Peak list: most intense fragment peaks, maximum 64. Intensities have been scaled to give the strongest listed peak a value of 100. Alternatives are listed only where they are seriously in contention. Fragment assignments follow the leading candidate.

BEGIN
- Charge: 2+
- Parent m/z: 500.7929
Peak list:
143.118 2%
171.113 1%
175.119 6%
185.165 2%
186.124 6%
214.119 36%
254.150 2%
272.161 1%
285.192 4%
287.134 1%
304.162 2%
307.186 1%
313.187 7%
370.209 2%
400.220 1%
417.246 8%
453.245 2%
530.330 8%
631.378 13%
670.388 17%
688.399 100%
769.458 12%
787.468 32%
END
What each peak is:
175.119: y1
186.124: a2
214.119: b2
254.150: int GTI-H2O
272.161: int GTI
285.192: a3
287.134: y2-NH3
304.162: y2
307.186: y5-H2O(2+)
313.187: b3
370.209: b4
400.220: y3-NH3
417.246: y3
453.245: b5-H2O
530.330: y4
631.378: y5
670.388: y6-H2O
688.399: y6
769.458: y7-H2O
787.468: y7
Rank 1: [Carbamyl]-GLVGTIIER
Confidence: very likely, 90%
Alternatives: n/a
Modifications: carbamylation on the N-terminus; Mass error: -0.0 ppm; Explained intensity: 98%; Observed mass: 999.571 Da

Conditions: The study's record names Spodoptera frugiperda and Trichoplusia ni. Recorded for this sample: strain: High Five; material: cells; extract: tryptic peptides, high pH reversed-phase prefractionated; method: MaxQuant Andromeda peak list, HCD FTMS. Proteins were proteolysed with trypsin. Peaks come from MaxQuant's processed lists, in which most multiply charged fragments are given as 1+.